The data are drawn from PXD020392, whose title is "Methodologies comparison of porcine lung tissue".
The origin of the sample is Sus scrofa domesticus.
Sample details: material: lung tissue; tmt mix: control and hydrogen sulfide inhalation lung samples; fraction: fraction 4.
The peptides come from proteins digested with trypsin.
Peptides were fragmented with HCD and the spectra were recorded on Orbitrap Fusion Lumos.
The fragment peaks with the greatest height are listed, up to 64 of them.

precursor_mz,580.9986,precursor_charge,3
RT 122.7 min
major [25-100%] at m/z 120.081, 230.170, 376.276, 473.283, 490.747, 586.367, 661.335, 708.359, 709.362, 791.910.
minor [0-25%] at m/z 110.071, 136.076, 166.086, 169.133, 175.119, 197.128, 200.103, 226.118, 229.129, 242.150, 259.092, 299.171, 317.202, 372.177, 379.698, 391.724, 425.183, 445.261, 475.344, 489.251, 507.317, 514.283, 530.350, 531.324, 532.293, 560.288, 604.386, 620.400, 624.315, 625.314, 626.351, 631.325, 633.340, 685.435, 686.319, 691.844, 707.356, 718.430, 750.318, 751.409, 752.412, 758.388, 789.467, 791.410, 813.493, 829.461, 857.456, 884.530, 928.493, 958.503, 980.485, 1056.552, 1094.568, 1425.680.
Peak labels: 175.12: y1, 473.28: y5, 586.37: y6, 685.44: y7, 813.49: y8, 884.53: y9, 317.20: b1, 445.26: b2, 532.29: b3, 661.34: b4, 758.39: b5, 857.46: b6, 928.49: b7, 1056.55: b8, 229.13: y2-NH3, 514.28: b3-H2O, 633.34: a4, 829.46: a6, 242.15: internal-LGA, 299.17: internal-VAQ, 230.17: tag ion
Proposed peptide: (+229.16)-SQSEPVAQVLGAVAR
ID confidence: high
Elemental formula: C72[13C]4H130N21[15N]O24
Theoretical neutral mass: 1739.9733 Da
Matched intensity: 45%
Residues whose order the peaks leave open: G11-A14